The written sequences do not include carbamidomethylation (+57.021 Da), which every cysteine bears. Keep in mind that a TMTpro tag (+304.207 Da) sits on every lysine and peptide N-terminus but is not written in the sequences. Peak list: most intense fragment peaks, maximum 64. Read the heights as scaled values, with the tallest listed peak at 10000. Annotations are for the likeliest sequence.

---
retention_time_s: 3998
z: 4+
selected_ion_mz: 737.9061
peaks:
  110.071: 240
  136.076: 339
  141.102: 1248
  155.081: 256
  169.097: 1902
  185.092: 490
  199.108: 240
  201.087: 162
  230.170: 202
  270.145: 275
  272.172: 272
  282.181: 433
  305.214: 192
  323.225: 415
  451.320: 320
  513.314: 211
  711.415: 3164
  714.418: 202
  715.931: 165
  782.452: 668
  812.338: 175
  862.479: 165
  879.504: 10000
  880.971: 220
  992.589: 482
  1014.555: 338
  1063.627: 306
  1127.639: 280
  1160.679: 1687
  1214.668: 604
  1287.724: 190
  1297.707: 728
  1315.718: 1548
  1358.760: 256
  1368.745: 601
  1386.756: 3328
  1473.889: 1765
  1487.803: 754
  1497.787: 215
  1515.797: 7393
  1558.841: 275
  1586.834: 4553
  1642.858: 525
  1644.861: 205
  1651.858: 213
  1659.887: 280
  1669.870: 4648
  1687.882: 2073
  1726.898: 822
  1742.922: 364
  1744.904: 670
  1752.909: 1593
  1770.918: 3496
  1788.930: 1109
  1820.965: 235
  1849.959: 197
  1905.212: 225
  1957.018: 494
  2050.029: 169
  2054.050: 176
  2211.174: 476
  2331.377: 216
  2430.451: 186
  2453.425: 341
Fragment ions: 272.17 -> y2 | 513.31 -> y4 | 711.42 -> y6 | 782.45 -> y7 | 879.50 -> y8 | 992.59 -> y9 | 1063.63 -> y10 | 1160.68 -> y11 | 1014.56 -> b6 | 1127.64 -> b7 | 1214.67 -> b8 | 1315.72 -> b9 | 1386.76 -> b10 | 1515.80 -> b11 | 1586.83 -> b12 | 1687.88 -> b13 | 1788.93 -> b14 | 1957.02 -> b16 | 862.48 -> y8-NH3 | 1297.71 -> b9-H2O | 1368.75 -> b10-H2O | 1497.79 -> b11-H2O | 1669.87 -> b13-H2O | 1770.92 -> b14-H2O | 1287.72 -> a9 | 1358.76 -> a10 | 1487.80 -> a11 | 1558.84 -> a12 | 1659.89 -> a13 | 141.10 -> int. PA-CO | 169.10 -> int. PA | 199.11 -> int. PT | 201.09 -> int. AE | 270.15 -> int. TPA | 282.18 -> int. PAL | 305.21 -> whole tag
Rank 1: ERPPTELSTAEATTPALPAPTLQPR
ID confidence: almost certain
Elemental formula: C123[13C]7H215N33[15N]2O42
Mass error: +0.5 ppm
Species: Rattus norvegicus
Order taken from the database: E1-E6, P20-T21, L22-Q23, P24-R25

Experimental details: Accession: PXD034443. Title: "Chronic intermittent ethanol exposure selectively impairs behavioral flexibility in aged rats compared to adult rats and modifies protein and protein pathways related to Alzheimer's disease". The sample derives from Rattus norvegicus. Recorded for this sample: material: hippocampus; time: aged (70 weeks old at start); tmt mix: ethanol gavage and water gavage rats; fraction: 19. Digestion protease: trypsin. The mass spectrometer used for acquisition was Q Exactive HF.